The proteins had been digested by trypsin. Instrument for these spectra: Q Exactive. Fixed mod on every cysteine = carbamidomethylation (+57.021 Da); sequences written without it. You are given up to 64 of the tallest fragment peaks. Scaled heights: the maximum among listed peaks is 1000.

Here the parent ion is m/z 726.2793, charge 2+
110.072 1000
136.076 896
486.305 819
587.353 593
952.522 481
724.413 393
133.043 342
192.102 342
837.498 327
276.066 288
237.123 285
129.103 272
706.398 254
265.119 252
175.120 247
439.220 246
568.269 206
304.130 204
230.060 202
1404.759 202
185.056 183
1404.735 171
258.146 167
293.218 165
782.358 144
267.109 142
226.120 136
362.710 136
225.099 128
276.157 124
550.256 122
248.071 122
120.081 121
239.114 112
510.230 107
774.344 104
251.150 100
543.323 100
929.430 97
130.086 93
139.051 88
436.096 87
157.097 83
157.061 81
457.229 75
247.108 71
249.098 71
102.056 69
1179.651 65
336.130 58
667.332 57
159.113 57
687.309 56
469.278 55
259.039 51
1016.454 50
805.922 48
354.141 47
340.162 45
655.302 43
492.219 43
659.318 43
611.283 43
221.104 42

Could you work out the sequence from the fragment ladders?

The neutral mass calculated from the precursor m/z 726.2793 and charge 2+ is 1450.544 Da.

y ions, from the C-terminus, starting at water plus a proton (19.018):
y2 276.157: +257.139 = possibly E + K, or R + T
y3 439.220: +163.063 = Y
y4 568.269: +129.049 = E
y5 667.332: +99.063 = V
y6 782.358: +115.026 = D
y7 929.430: +147.072 = F
y8 1016.454: +87.024 = S
Going from the last y ion to the whole peptide (MH+): 435.10 = a gap that this step does not resolve

Here is the b series, read from the N-terminus and starting from a proton (1.007):
b2 276.066: +275.059 = possibly C(+57.02) + D
b3 436.096: +160.030 = C(+57.02)

Sequence with mass gaps: <275.059>CSFDVEY<257.139>.

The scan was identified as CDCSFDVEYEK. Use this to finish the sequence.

The gap of 275.059 is C[+57.0215]D, calculated 275.058.
The gap of 257.139 is EK, calculated 257.138.
Calculated mass 1450.538 Da; observed 1450.544 Da.

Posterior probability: 99%
Explained peaks: y2 = 276.157 | y3 = 439.220 | y4 = 568.269 | y5 = 667.332 | y6 = 782.358 | y7 = 929.430 | y8 = 1016.454 | b2 = 276.066 | b3 = 436.096 | y1-18 = 129.103 | y1-17 = 130.086 | y2-18 = 258.146 | y4-18 = 550.256 | a1 = 133.043 | a2 = 248.071 | imm(E) = 102.056 | imm(F) = 120.081 | imm(Y) = 136.076
Probably co-isolated: YTGVEHSPQNIDLHTPLTR, charge 3, m/z 726.71; its peaks: y1 = 175.120 | b2 = 265.119 | y4 = 486.305 | y5 = 587.353 | b6 = 687.309 | y6 = 724.413 | b7 = 774.344 | y7 = 837.498 | y8 = 952.522 | y10 = 1179.651 | y12 = 1404.759